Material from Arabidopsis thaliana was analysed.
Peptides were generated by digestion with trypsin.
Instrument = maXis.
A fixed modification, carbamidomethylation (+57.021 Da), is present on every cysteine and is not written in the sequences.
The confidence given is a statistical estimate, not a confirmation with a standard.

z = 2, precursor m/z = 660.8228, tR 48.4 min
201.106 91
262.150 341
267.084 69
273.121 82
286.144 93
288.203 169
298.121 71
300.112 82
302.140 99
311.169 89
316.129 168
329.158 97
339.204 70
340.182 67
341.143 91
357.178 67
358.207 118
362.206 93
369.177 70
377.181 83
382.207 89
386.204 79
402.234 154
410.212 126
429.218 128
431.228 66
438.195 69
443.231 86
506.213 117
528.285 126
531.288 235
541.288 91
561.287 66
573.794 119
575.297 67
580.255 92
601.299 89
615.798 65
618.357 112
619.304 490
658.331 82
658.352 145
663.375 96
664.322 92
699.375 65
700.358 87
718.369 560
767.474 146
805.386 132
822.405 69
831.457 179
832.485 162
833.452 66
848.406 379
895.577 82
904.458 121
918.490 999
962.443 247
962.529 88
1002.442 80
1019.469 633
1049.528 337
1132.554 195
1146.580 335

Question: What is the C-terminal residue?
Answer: The residue is arginine (R).

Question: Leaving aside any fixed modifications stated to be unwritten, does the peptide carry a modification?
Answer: The answer is no.

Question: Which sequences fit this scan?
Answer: STLGNWMNEIR (secure)

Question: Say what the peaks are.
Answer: 288.203 y_2; 531.288 y_4; 848.406 y_6; 962.443 y_7; 1019.469 y_8; 1132.554 y_9; 1002.442 y_8-NH3